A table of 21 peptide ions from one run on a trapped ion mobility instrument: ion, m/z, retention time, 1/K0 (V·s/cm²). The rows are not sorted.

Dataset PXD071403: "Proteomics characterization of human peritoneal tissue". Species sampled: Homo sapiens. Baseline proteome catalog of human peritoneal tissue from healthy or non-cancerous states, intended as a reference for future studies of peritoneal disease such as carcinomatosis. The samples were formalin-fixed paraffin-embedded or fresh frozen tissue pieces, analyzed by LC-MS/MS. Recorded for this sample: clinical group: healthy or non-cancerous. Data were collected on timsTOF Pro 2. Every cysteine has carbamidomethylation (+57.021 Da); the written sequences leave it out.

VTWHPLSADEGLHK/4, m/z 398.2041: 40.5 min, 1/K0 0.720
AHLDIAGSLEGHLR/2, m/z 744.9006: 42.2 min, 1/K0 1.037
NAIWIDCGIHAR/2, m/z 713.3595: 21.8 min, 1/K0 0.981
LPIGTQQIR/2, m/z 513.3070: 15.7 min, 1/K0 0.796
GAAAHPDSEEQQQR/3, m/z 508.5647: 3.8 min, 1/K0 0.723
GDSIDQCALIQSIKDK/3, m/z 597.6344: 25.2 min, 1/K0 0.870
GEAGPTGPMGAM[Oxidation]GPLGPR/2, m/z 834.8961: 18.5 min, 1/K0 1.016
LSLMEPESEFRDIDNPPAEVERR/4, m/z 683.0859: 42.0 min, 1/K0 0.900
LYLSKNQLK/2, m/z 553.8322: 11.3 min, 1/K0 0.885
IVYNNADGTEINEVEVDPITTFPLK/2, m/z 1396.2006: 35.5 min, 1/K0 1.313
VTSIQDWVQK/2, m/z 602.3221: 22.9 min, 1/K0 0.880
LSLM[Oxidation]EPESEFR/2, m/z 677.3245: 23.0 min, 1/K0 0.919
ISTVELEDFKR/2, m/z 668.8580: 20.2 min, 1/K0 0.964
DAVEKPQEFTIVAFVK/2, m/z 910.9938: 41.8 min, 1/K0 1.108
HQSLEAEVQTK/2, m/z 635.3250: 9.0 min, 1/K0 0.917
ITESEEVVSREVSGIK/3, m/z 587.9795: 16.5 min, 1/K0 0.848
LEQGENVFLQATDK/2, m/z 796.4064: 24.2 min, 1/K0 1.019
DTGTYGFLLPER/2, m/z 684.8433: 32.5 min, 1/K0 0.965
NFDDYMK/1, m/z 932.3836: 23.6 min, 1/K0 1.206
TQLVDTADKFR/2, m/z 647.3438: 15.7 min, 1/K0 0.954
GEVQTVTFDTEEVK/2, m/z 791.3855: 20.4 min, 1/K0 1.031